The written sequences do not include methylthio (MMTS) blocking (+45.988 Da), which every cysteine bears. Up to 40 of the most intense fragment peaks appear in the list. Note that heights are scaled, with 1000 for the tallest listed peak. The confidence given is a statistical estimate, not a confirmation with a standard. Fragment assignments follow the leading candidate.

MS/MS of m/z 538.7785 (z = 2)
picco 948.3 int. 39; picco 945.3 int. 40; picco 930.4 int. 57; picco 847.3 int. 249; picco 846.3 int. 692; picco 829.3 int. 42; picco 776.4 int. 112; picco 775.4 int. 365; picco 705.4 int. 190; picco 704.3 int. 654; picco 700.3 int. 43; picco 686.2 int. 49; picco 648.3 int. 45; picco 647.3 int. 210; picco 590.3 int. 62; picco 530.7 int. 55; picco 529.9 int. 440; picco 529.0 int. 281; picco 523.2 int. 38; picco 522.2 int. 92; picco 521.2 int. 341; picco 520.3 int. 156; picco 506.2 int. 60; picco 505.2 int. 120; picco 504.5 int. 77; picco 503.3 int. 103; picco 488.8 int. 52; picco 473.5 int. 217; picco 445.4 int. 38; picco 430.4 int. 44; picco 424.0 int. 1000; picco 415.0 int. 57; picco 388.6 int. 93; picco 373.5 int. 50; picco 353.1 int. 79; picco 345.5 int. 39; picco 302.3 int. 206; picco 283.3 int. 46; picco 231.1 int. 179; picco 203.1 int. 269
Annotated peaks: y5 (503.3), y6 (590.3), y7 (647.3), y8 (704.3), y9 (775.4), y9++ (388.6), y10 (846.3), y10++ (424.0), y11++ (473.5), b2 (231.1), b3 (302.3), b11 (930.4), y10-NH3 (829.3), a2 (203.1), parent-H2O++ (529.9), y7 iso1 (648.3), y8 iso1 (705.4), y9 iso1 (776.4), y10 iso1 (847.3)
Top hit: MVAAGGSGGNKK [firm, 99%]
Modifications: none
Formula: C43H77N15O15S
Error: -1.8 ppm
Bonds covered: 8 of 11
Species: Bemisia tabaci
Measured neutral mass: 1075.542 Da

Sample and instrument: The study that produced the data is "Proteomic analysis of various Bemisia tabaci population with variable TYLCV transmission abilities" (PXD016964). organism=Bemisia tabaci. Recorded for this sample: material: whole adult insects; medium: cotton seedlings. The proteins had been digested by trypsin. Instrument | LTQ Orbitrap Velos. Fragment tolerance: 0.5 m/z.